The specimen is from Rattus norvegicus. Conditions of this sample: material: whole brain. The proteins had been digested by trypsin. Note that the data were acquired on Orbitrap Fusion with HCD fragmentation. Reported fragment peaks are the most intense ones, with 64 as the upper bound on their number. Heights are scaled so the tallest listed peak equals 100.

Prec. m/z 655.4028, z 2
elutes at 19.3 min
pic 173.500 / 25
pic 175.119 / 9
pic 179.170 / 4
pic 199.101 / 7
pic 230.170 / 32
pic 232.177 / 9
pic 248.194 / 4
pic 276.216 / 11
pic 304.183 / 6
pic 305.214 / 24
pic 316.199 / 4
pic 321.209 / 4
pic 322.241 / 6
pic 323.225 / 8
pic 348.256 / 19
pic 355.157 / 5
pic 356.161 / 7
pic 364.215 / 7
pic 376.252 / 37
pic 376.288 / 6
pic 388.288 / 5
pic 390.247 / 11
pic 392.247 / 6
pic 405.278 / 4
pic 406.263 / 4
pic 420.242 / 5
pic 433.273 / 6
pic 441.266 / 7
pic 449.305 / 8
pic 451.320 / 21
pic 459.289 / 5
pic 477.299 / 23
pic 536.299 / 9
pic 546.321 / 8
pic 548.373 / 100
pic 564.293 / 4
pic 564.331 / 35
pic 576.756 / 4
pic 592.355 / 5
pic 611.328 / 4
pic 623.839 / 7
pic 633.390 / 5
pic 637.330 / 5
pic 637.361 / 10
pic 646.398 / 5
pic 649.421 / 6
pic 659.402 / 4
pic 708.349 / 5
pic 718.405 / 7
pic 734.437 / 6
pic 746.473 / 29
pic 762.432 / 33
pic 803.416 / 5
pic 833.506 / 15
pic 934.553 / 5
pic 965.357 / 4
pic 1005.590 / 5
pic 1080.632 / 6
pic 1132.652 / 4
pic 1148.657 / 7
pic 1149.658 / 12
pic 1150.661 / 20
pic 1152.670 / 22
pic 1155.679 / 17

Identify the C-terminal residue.
Lysine, symbol K.

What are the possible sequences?
(+304.21)-ATSPTPK(+304.21)
Match probability: 99%
Next best: none

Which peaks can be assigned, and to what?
{"y(1)": 451.320, "y(2)": 548.373, "y(3)": 649.421, "y(4)": 746.473, "y(5)": 833.506, "y(6)": 934.553, "b(1)": 376.252, "b(2)": 477.299, "b(3)": 564.331, "b(5)": 762.432, "b(2)-H2O": 459.289, "b(3)-H2O": 546.321, "a(1)": 348.256, "a(2)": 449.305, "a(5)": 734.437, "prec-H2O++": 646.398, "tag ion": 305.214}

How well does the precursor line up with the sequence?
Taking 655.4022 as the calculated m/z, the error equals +0.9 ppm.